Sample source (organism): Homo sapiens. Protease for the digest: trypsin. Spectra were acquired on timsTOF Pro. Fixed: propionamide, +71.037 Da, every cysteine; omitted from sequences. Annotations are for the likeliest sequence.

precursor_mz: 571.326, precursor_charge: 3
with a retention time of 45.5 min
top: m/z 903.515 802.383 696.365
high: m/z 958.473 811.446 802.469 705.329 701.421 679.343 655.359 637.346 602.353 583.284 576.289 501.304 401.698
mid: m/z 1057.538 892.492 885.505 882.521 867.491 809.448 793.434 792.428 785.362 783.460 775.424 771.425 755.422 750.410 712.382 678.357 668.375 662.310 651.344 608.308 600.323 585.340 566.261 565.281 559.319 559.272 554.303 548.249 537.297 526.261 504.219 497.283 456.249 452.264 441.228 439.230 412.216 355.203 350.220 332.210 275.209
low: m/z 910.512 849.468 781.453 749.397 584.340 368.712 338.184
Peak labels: 275.209 is y(2) +KK; 501.304 is y(4) +PE; 602.353 is y(5) +T; 701.421 is y(6) +V; 802.469 is y(7) +T; 903.515 is y(8) +T; 452.264 is y(8)²⁺; 771.425 is y(14)²⁺; 583.284 is b(6); 696.365 is b(7) +L; 809.448 is b(8) +I; 910.512 is b(9) +T; 584.340 is y(5)-H2O; 885.505 is y(8)-H2O; 565.281 is b(6)-H2O; 566.261 is b(6)-NH3; 678.357 is b(7)-H2O; 679.343 is b(7)-NH3; 792.428 is b(8)-NH3; 892.492 is b(9)-H2O; 668.375 is a(7); 781.453 is a(8); 439.230 is internal QT[Dehydrated]NL; 456.249 is internal TPEK
Putative IDs:
#1 GISQT[Dehydrated]NLITTVTPEKK, probability 50%
#2 GIS[Dehydrated]QTNLITTVTPEKK, probability 35%
Positional isomers that this scan does not fully resolve.
Protein: Band 4.1-like protein 3 (EPB41L3, Q9Y2J2)
Measured neutral mass: 1710.956 Da